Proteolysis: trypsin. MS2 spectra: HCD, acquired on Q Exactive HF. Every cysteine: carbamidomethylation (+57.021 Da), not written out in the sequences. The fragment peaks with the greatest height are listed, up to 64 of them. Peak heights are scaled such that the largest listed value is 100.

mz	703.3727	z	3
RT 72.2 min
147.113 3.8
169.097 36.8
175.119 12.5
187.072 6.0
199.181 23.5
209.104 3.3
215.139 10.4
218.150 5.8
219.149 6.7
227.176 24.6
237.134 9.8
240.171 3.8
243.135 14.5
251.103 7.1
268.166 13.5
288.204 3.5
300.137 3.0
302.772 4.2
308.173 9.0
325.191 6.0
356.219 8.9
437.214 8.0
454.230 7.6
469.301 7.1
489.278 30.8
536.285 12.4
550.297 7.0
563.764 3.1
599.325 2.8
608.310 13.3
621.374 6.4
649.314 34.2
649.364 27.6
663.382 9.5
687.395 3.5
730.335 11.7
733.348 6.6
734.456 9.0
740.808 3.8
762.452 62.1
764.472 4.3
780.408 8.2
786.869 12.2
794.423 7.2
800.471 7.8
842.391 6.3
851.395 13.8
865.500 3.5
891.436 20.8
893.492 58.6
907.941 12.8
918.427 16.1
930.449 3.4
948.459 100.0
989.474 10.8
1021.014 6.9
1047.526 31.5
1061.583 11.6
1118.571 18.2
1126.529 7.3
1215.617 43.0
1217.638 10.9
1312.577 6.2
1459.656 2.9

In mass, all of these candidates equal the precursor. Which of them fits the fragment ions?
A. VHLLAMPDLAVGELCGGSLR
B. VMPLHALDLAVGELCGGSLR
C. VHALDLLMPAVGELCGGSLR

Candidate C. Matched b and y fragment ions: 10 for A, 9 for B and 18 for C.

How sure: very strong
Matched peaks: internal PA 169.097; y1 175.119; internal GE 187.072; internal LL-CO 199.181; internal HA 209.104; internal EL-CO 215.139; internal LL 227.176; b2 237.134; internal EL 243.135; internal PAV 268.166; y2 288.204; internal MPA 300.137; b3 308.173; b6²⁺ 325.191; y8-H2O²⁺ 437.214; internal PAVGE 454.230; y5 489.278; b5 536.285; y12²⁺ 608.310; a6 621.374; y6 649.314; b6 649.364; a7 734.456; b7 762.452; a8 865.500; y8 891.436; b8 893.492; y9-H2O 930.449; y9 948.459; y10 1047.526; b10 1061.583; y11 1118.571; y12 1215.617